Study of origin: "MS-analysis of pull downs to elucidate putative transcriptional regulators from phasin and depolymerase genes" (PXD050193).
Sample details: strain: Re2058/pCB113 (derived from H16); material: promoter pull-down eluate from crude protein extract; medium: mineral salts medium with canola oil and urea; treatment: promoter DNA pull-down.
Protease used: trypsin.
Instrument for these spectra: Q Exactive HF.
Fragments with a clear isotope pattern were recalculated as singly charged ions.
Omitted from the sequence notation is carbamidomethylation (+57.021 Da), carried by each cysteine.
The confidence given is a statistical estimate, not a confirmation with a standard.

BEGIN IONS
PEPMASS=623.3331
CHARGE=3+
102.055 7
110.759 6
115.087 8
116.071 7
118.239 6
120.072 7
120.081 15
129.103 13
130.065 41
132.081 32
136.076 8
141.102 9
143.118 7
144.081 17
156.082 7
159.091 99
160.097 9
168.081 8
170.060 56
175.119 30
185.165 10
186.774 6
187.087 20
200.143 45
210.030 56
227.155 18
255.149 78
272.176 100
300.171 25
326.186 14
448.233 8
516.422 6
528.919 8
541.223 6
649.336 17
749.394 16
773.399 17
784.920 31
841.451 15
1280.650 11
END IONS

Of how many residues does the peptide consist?
Number of residues: 16.

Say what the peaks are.
y1+ 175.119, y2++ 168.081, y3+ 448.233, y6+ 773.399, y11++ 649.336, y13++ 749.394, y14++ 784.920, y15++ 841.451, b2+ 300.171, y11-NH3+ 1280.650, a2+ 272.176, imm E 102.055, imm W 159.091, imm W M+1 160.097

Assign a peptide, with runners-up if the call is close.
WLASLPAEARPVELCR 99%

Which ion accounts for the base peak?
m/z 272.176 is labelled a2+, which refers to the first 2 residues (WL), charge 1+, minus CO.

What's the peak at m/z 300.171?
m/z 300.171 = b2+; the first 2 residues (WL), charge 1+.

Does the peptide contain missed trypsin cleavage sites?
No missed sites.

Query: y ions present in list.
y1, y2, y3, y6, y11, y13, y14 and y15.